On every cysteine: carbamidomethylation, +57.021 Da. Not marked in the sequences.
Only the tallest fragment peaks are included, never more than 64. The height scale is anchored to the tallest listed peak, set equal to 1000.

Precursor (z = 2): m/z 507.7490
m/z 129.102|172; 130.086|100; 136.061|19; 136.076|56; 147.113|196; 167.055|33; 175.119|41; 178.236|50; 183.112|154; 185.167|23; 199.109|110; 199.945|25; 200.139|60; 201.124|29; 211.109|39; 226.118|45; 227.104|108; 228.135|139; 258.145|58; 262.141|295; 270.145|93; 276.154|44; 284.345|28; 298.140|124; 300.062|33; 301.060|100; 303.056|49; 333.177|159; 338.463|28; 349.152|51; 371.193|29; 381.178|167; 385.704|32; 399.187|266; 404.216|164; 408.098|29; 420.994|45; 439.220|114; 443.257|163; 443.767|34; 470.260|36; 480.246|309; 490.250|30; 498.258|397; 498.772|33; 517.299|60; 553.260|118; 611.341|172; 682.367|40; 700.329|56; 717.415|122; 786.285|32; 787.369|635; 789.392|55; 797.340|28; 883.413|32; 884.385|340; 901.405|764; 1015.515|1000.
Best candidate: INSFNYEK
ID confidence: 99%
Mods: none
Formula: C46H67N11O15
Calculated mass: 1013.4818 Da
Precursor error: +1.6 ppm
Explained intensity: 39%
Order taken from the database: none
Peak annotations:
m/z 129.102|172 <y1-18>; 130.086|100 <y1-17>; 136.061|19 <unknown>; 136.076|56 <imm Y>; 147.113|196 <y1>; 167.055|33 <unknown>; 175.119|41 <unknown>; 178.236|50 <unknown>; 183.112|154 <unknown>; 185.167|23 <unknown>; 199.109|110 <unknown>; 199.945|25 <unknown>; 200.139|60 <a2>; 201.124|29 <unknown>; 211.109|39 <b2-17>; 226.118|45 <unknown>; 227.104|108 <unknown>; 228.135|139 <b2>; 258.145|58 <y2-18>; 262.141|295 <unknown>; 270.145|93 <unknown>; 276.154|44 <y2>; 284.345|28 <unknown>; 298.140|124 <b3-17>; 300.062|33 <unknown>; 301.060|100 <unknown>; 303.056|49 <unknown>; 333.177|159 <unknown>; 338.463|28 <unknown>; 349.152|51 <internal NSF>; 371.193|29 <unknown>; 381.178|167 <unknown>; 385.704|32 <unknown>; 399.187|266 <unknown>; 404.216|164 <unknown>; 408.098|29 <unknown>; 420.994|45 <unknown>; 439.220|114 <y3>; 443.257|163 <unknown>; 443.767|34 <unknown>; 470.260|36 <unknown>; 480.246|309 <unknown>; 490.250|30 <unknown>; 498.258|397 <unknown>; 498.772|33 <unknown>; 517.299|60 <unknown>; 553.260|118 <y4>; 611.341|172 <unknown>; 682.367|40 <unknown>; 700.329|56 <y5>; 717.415|122 <unknown>; 786.285|32 <unknown>; 787.369|635 <y6>; 789.392|55 <unknown>; 797.340|28 <unknown>; 883.413|32 <unknown>; 884.385|340 <y7-17>; 901.405|764 <y7>; 1015.515|1000 <unknown>.

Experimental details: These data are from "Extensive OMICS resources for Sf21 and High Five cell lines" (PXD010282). Species in the dataset: Spodoptera frugiperda and Trichoplusia ni. Digestion: trypsin. Note that fragments of known charge are reported as if singly charged.